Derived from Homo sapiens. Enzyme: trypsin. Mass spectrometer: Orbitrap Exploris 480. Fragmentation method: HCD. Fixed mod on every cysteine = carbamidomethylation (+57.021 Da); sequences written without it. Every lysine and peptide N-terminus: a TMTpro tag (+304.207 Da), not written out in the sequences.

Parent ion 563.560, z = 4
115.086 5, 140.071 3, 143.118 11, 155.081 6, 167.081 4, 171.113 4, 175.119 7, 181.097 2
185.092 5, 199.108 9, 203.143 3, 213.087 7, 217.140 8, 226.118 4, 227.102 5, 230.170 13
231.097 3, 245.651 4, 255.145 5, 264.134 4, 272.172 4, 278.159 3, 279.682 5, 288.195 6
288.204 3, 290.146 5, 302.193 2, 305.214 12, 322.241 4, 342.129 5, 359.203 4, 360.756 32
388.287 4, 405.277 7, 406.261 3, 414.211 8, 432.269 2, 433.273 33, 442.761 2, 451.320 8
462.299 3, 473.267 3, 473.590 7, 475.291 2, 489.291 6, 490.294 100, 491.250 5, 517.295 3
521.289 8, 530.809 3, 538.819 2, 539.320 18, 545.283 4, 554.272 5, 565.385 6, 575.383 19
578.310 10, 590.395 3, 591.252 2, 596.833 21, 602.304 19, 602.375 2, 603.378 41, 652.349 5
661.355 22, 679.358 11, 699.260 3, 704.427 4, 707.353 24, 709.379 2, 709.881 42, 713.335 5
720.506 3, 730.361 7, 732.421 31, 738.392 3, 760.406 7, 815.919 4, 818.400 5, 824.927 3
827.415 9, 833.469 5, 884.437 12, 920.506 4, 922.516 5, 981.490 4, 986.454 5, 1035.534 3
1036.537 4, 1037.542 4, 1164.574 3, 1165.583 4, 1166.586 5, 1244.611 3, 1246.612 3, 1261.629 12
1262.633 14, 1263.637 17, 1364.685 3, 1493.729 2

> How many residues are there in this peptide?
It has 14 residues.

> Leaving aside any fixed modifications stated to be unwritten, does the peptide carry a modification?
Nope.

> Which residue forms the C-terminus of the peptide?
Residue: lysine (K).

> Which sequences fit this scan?
QGIETPEDQNDLRK
Assignment confidence: confident

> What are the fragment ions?
490.294 -> b2, 709.881 -> y9++, 603.378 -> b3, 433.273 -> b1, 360.756 -> y3++, 732.421 -> b4, 661.355 -> y8++, 596.833 -> y7++, 575.383 -> a3, 539.320 -> y6++, 305.214 -> whole tag, 143.118 -> int. GI-CO, 199.108 -> int. TP, 451.320 -> y1, 760.406 -> y10++, 213.087 -> int. ET-H2O, 473.590 -> y9+++, 405.277 -> a1, 833.469 -> b5, 342.129 -> int. PED, 652.349 -> y8-H2O++, 227.102 -> int. PE, 815.919 -> y11-H2O++, 704.427 -> a4, 171.113 -> int. GI, 590.395 -> y2-NH3, 203.143 -> y2+++, 699.260 -> int. PEDQND, 231.097 -> int. ET, 530.809 -> y6-NH3++, 720.506 -> y3, 473.267 -> b2-NH3, 824.927 -> y11++, 462.299 -> a2, 181.097 -> int. TP-H2O, 475.291 -> y5++
Looks chimeric with: TDGEPGPQGWSPR (3+), giving 175.119 -> y1, 272.172 -> y2, 359.203 -> y3, 521.289 -> b2, 545.283 -> y4, 578.310 -> b3, 602.304 -> y5, 707.353 -> b4, 730.361 -> y6, 827.415 -> y7, 884.437 -> y8, 981.490 -> y9